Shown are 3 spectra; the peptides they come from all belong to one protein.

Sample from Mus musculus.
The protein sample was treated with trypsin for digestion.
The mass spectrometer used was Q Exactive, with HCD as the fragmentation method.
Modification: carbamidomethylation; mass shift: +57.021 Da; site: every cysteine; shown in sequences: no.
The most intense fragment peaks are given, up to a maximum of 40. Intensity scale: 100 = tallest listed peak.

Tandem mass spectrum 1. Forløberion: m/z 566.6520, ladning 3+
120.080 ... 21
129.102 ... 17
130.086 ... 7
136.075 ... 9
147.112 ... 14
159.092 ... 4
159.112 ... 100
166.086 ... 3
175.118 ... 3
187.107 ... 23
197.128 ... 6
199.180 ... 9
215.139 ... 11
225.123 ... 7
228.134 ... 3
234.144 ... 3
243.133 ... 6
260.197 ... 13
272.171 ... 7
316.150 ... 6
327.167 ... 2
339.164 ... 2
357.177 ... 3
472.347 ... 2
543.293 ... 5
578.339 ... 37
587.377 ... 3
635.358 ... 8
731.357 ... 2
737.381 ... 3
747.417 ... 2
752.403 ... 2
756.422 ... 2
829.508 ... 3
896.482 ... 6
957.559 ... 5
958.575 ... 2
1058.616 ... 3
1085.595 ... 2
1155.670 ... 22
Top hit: SVELNPTQK(gg)DLVLK (0.99)
Annotation:
129.102  y1-H2O+
130.086  y1-NH3+
147.112  y1+
159.112  a2+
187.107  b2+
215.139  internal-EL-CO
225.123  internal-EL-H2O
228.134  internal-LN
243.133  internal-EL
260.197  y2+
316.150  b3+
327.167  internal-PTQ
339.164  internal-ELN-H2O
357.177  internal-ELN
472.347  y4+
578.339  y9++
587.377  y5+
635.358  y10++
747.417  y12-H2O++
756.422  y12++
829.508  y6+
957.559  y7+
1058.616  y8+
1155.670  y9+

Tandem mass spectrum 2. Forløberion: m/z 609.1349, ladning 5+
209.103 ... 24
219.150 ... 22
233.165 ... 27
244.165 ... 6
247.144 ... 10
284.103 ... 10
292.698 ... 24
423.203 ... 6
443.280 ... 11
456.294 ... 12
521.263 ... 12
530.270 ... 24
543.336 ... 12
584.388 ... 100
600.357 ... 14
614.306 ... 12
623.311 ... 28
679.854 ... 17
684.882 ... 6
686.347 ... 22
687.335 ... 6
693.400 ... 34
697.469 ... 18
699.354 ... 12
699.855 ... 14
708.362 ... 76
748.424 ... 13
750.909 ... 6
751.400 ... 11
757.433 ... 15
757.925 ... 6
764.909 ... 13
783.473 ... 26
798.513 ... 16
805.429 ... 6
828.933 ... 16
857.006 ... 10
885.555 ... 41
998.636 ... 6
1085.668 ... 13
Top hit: AHNGSLQHLTWLGLQWNSLSTLPAIRK (0.99)
Annotation:
209.103  b2+
233.165  y6+++
292.698  y5++
423.203  b8++
443.280  y8++
521.263  b10-H2O++
530.270  b10++
543.336  y10++
584.388  y5+
600.357  y11++
614.306  b11-H2O++
623.311  b11++
679.854  b12++
684.882  y12-NH3++
693.400  y12++
697.469  y6+
699.354  b13-H2O++
699.855  b13-NH3++
708.362  b13++
748.424  y13-H2O++
757.433  y13++
764.909  b14++
798.513  y7+
828.933  b15++
885.555  y8+
998.636  y9+
1085.668  y10+

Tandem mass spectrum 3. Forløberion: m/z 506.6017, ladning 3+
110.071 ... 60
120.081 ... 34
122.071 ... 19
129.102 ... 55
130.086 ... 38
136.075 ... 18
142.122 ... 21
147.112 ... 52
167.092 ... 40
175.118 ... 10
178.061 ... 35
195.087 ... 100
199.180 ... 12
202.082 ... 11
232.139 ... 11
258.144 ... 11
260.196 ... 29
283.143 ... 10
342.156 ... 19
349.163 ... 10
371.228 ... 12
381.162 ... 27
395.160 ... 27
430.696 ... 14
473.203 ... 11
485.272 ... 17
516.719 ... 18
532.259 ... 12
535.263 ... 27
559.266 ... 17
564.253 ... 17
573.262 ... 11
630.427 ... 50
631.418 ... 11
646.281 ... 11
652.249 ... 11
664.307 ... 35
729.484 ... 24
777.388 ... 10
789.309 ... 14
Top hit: GHFYM(ox)HVGSLLLK (0.99)
Annotation:
110.071  immonium H
120.081  immonium F
129.102  y1-H2O+
130.086  y1-NH3+
136.075  immonium Y
147.112  y1+
167.092  a2+
195.087  b2+
258.144  internal-GSL
260.196  y2+
342.156  b3+
371.228  internal-GSLL
395.160  b6++
473.203  b8++
485.272  precursor-CH4SO+++
516.719  b9++
564.253  b10-H2O++
573.262  b10++
652.249  b5+
729.484  y7+
789.309  b6+

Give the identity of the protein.
E3 SUMO-protein ligase RanBP2 (Ranbp2, Q9ERU9).